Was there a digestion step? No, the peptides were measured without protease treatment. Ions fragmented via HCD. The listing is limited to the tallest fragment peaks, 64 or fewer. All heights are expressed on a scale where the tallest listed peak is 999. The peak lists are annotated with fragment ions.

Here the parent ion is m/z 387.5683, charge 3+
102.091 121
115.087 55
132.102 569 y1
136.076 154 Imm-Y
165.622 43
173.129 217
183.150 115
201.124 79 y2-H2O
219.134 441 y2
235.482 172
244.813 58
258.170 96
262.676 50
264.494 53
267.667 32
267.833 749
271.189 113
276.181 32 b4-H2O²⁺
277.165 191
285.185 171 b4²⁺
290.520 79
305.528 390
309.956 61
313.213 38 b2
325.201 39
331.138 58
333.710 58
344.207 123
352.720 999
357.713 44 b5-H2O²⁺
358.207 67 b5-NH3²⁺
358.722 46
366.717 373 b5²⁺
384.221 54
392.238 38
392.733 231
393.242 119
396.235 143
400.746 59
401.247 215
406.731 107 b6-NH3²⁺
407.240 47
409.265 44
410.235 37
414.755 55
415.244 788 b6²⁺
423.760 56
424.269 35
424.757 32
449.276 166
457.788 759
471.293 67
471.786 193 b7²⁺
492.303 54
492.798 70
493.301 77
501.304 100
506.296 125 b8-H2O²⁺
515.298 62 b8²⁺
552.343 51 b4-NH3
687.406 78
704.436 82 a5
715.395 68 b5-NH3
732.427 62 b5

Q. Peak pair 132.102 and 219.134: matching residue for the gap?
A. It works out to 87.032, which fits serine (S) (residue mass 87.032).

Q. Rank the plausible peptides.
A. RRKQYPISL [confident, 99%]

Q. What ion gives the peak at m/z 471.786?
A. m/z 471.786 = b7²⁺; the first 7 residues (RRKQYPI), charge 2+.

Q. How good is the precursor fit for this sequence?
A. Error in ppm: +0.4 (calculated m/z 387.5681).

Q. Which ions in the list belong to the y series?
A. y1 and y2.

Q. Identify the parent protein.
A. ATP-dependent RNA helicase DDX3X (DDX3X, O00571), residues 262 to 270 (other genes whose proteins hold it: 1).